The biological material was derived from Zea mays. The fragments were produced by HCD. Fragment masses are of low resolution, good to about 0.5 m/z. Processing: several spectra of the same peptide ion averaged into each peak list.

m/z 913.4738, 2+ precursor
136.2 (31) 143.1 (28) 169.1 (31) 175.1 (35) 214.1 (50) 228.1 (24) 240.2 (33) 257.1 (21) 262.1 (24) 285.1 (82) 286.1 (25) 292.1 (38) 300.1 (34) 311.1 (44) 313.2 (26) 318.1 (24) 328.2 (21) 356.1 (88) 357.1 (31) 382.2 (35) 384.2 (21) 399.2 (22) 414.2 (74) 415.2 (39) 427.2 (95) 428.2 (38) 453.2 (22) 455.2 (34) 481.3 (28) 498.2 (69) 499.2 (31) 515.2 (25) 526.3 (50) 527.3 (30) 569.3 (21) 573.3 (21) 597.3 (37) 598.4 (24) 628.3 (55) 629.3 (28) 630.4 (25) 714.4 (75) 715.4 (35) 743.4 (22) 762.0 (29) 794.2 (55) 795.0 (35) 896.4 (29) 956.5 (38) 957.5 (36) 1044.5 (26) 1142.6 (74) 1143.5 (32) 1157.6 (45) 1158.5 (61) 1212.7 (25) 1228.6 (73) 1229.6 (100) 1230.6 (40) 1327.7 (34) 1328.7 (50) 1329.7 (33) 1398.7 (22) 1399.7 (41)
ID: AAAAAAAVAN(deam)SGGVDLTPAAR
ID confidence: 0.99
Mods: deamidation on N10
Calculated monoisotopic mass: 1824.9330 Da
Bond coverage: 14 of 20
Labelled peaks: b(2)+ (143.1), y(1)+ (175.1), b(3)+ (214.1), y(2)-H2O+ (228.1), a(4)+ (257.1), b(4)+ (285.1), a(5)+ (328.2), b(5)+ (356.1), a(6)+ (399.2), y(4)+ (414.2), b(6)+ (427.2), b(6)+ isotope (428.2), b(7)+ (498.2), b(7)+ isotope (499.2), y(5)+ (515.2), a(8)+ (569.3), b(8)+ (597.3), y(6)+ (628.3), y(6)+ isotope (629.3), y(7)+ (743.4), y(10)+ (956.5), y(12)+ (1158.5), y(13)+ (1229.6), y(13)+ isotope (1230.6), y(14)+ (1328.7), y(14)+ isotope (1329.7), y(15)+ (1399.7)